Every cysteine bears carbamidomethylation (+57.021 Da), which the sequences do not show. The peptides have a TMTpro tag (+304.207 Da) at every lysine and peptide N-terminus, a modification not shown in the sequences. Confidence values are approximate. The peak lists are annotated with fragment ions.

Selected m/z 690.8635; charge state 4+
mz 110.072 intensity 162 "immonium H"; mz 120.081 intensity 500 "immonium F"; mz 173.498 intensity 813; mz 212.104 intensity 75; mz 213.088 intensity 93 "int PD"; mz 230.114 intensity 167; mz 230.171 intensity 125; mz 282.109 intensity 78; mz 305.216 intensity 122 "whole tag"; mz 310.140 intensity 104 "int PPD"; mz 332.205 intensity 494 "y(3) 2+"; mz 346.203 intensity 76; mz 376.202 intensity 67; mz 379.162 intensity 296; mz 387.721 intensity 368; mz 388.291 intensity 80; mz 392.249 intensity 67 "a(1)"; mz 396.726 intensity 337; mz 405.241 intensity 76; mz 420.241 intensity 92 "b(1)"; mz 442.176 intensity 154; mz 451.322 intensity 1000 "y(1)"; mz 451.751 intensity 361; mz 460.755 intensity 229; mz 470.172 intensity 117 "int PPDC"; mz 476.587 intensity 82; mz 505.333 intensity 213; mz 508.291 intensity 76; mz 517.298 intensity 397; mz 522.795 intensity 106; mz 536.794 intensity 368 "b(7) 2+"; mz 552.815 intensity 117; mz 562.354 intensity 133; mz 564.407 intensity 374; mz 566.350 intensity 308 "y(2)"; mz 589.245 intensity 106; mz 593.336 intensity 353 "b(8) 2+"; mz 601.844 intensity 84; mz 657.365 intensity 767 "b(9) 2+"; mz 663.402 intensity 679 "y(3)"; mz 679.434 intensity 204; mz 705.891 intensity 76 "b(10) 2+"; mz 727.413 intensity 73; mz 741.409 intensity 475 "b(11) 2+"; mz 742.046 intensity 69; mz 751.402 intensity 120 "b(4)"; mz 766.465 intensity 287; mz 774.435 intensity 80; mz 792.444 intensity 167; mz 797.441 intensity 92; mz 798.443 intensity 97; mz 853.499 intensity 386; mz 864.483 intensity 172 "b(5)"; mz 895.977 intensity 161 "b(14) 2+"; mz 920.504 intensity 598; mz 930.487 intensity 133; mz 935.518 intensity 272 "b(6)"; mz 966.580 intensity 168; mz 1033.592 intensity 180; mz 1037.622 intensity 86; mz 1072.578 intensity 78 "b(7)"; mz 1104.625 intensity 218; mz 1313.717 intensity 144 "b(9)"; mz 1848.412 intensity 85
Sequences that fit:
1. DSPFIAHIQPAPPDCFPDK: confident, 99%
Monoisotopic mass: 2759.4238 Da; Cleavages seen: 13 of 18; Protein match: Filamin-C (Flnc, Q8VHX6); Residues: 652-670; Organism: Mus musculus; Measured neutral mass: 2759.425 Da; Residues whose order the peaks leave open: S2-F4, P12-D14, C15-F16

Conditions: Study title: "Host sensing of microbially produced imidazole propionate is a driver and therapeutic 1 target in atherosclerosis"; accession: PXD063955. The specimen is from Mus musculus. The digesting enzyme was trypsin. Acquisition: HCD on Orbitrap Fusion.